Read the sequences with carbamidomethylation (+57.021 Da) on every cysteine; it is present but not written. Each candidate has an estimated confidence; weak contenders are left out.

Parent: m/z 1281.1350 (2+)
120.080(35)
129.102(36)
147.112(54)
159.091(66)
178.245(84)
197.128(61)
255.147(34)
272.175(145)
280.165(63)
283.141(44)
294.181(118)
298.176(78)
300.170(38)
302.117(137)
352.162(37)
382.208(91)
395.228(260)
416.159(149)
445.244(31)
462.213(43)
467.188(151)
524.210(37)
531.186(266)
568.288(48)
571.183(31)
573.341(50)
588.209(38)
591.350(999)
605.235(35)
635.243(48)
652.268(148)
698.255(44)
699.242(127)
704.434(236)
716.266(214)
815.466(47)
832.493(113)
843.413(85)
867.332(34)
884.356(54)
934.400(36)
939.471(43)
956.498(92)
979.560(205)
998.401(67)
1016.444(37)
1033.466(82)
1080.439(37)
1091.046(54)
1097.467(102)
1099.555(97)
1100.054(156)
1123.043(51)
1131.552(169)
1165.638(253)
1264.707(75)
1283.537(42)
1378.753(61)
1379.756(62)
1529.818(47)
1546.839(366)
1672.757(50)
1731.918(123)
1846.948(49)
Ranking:
1. WIPGM(ox)NN(deam)GQPANVWFQLPVTFK - toss-up
2. WIP(ox)GMNN(deam)GQPANVWFQLPVTFK - toss-up
Localization is not certain.
Precursor neutral mass: 2560.255 Da
Labelled peaks (first sequence):
mz,ion
147.11,y1
294.18,y2
395.23,y3
591.35,y5
704.43,y6
832.49,y7
979.56,y8
1165.64,y9
1264.71,y10
1378.75,y11
1546.84,y13
1731.92,y15
1846.95,y16
1131.55,y20 2+
300.17,b2
129.10,y1-H2O
573.34,y5-H2O
815.47,y7-NH3
1529.82,y13-NH3
1099.56,y20-CH4SO 2+
1123.04,y20-NH3 2+
998.40,b9-NH3
272.18,a2
197.13,int(PV)
280.17,int(PVT-H2O)
283.14,int(GQP)
298.18,int(PVT)
302.12,int(PGM(ox))
382.21,int(PANV)
416.16,int(PGM(ox)N)
445.24,int(PVTF)
462.21,int(WFQ)
531.19,int(PGM(ox)NN(deam))
568.29,int(PANVW)
588.21,int(PGM(ox)NN(deam)G)
120.08,imm F
159.09,imm W
1100.05,y20-CH4SO 2+ 13C
1379.76,y11 13C

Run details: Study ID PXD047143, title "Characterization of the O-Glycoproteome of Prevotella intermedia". Sample organism: Prevotella intermedia ATCC 25611 = DSM 20706. The digestion used trypsin. Acquisition was done on Orbitrap Fusion Lumos.